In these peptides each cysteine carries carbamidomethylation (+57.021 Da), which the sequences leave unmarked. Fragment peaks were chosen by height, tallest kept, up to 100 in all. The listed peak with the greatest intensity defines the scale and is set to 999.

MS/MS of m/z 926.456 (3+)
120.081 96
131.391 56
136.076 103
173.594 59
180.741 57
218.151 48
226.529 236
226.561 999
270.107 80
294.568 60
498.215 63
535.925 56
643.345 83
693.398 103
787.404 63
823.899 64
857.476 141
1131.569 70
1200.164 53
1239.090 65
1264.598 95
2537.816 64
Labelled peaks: y2 +AK = 218.151, y6 = 643.345, y8 +TL = 857.476, y11 +DEY = 1264.598, y15++ = 823.899, b7 = 693.398, b11 = 1131.569, imm. Y = 136.076
Rank 1: LPSPNAISYSTPDGLDEYTLDNPVAK, 0.60
Precursor neutral mass: 2776.346 Da

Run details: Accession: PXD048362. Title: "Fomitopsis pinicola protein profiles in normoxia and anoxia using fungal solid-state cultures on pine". Organism(s): Fomitopsis pinicola. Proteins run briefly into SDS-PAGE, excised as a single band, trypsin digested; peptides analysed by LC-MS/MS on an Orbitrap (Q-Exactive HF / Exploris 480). The enzyme used for digestion was trypsin. The peptides were measured on Orbitrap Exploris 480.